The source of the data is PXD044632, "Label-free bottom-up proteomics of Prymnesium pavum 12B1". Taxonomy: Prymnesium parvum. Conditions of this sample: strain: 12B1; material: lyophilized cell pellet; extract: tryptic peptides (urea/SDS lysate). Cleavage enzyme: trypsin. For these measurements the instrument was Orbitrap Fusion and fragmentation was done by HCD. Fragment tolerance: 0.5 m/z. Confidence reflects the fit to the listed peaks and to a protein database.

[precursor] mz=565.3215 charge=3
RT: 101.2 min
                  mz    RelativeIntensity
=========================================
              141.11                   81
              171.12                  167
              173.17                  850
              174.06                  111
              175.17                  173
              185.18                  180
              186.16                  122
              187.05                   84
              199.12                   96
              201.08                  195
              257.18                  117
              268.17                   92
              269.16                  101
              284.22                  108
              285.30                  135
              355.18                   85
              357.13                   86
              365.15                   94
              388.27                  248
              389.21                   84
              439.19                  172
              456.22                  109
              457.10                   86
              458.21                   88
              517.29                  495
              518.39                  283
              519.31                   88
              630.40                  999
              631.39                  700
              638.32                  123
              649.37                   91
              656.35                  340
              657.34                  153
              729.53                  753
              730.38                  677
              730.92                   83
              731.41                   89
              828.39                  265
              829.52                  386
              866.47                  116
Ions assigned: 173.17 a2 | 175.17 y1 | 201.08 b2 | 257.18 y2-NH3 | 388.27 y3 | 389.21 y3 isotope | 517.29 y4 | 630.40 y5 | 638.32 b7-H2O | 656.35 b7 | 657.34 b7 isotope | 729.53 y6 | 828.39 y7 | 866.47 b9
Suggested sequence: TVQGVNGPLVVLENVR (99%)
Mods: none | Molecular formula: C74H128N22O23 | Precursor mass error: -5.7 ppm | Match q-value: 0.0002 | Species: Prymnesium parvum | Neutral mass: 1692.943 Da | Order not fixed by the main ion series: T1-V2, Q3-G7, P8-L9, N14-V15